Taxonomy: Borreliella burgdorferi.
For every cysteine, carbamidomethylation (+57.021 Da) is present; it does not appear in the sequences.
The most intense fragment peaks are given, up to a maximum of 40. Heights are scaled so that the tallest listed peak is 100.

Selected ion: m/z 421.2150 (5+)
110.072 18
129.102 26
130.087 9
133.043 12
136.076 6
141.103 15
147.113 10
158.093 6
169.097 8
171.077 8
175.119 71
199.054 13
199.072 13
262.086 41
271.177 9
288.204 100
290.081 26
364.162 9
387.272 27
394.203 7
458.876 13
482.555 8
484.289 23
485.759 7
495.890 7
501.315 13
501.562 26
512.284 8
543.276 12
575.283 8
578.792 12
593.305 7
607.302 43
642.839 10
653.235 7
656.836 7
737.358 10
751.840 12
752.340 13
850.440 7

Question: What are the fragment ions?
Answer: y1+ +R at 175.119; y2+ +I at 288.204; y3+ +V at 387.272; y4+ +N at 501.315; b2+ +CE at 290.081; b5+ +PEH at 653.235; b11+++ at 458.876; b12+++ +A at 482.555; b13++ +G at 751.840; b13+++ at 501.562; y1-NH3+ at 158.093; y2-NH3+ at 271.177; y4-NH3+ at 484.289; a1+ at 133.043; a2+ at 262.086; int. PEH at 364.162; immonium H at 110.072; b13++ M+1 at 752.340

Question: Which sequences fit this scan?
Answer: CEPEHIKDLHDAGVNVIR (0.99)

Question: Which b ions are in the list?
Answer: b2, b5, b11, b12 and b13.